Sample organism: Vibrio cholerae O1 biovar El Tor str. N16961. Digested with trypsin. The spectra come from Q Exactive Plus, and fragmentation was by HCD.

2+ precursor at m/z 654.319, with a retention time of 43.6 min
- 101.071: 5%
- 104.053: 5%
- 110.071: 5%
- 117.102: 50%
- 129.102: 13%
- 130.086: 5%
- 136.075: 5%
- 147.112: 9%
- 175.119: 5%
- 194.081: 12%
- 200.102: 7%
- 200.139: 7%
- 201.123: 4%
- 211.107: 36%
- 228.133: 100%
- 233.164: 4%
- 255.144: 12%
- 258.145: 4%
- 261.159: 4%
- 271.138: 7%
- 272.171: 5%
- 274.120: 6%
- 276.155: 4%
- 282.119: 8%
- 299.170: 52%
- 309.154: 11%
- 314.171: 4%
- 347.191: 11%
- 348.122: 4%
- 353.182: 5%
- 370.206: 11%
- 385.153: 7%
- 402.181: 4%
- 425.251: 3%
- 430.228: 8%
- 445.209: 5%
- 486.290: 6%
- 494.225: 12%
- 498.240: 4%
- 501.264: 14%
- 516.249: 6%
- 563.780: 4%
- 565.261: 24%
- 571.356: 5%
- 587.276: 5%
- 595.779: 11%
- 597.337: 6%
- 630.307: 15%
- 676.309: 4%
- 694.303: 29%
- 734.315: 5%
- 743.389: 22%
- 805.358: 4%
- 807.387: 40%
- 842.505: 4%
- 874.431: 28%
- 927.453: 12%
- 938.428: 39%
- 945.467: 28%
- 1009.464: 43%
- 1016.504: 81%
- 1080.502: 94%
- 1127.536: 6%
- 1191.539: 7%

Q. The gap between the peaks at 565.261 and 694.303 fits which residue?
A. Observed difference: 129.042. Matching residue: glutamate (E). Residue mass: 129.043.

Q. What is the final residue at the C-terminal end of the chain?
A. Lysine [K].

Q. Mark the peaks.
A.
y1 +K 147.112
y2 +E 276.155
y3 +A 347.191
y4 +M[Oxidation] 494.225
y5 +A 565.261
y6 +E 694.303
y7 +L 807.387
y8 +M 938.428
y9 +A 1009.464
y10 +A 1080.502
b2 +VQ 228.133
b3 +A 299.170
b4 +A 370.206
y1-H2O 129.102
y1-NH3 130.086
y2-H2O 258.145
y4-CH4SO 430.228
y5-CH4SO 501.264
y6-CH4SO 630.307
y7-CH4SO 743.389
y8-CH4SO 874.431
y9-CH4SO 945.467
y10-CH4SO 1016.504
y11-NH3 1191.539
y11-H2O 2+ 595.779
b2-NH3 211.107
b4-NH3 353.182
a2 200.139
internal QA 200.102
internal QAA 271.138
internal AAM 274.120
internal LEA 314.171
internal EAM[Oxidation] 348.122
internal QAAM 402.181
internal AMLE 445.209
Imm-Q 101.071
Imm-M 104.053

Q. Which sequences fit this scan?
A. VQAAMLEAM[Oxidation]AEK
Probability correct: 99%
Lower-ranked matches: nothing close

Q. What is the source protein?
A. MoxR-related protein (VC_A0175, Q9KMZ1), residues 113 to 124.

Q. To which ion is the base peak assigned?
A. m/z 228.133 is due to b2, that is, the first 2 residues (VQ), charge 1+.

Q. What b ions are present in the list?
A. b2, b3 and b4.

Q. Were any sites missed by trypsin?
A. No missed sites.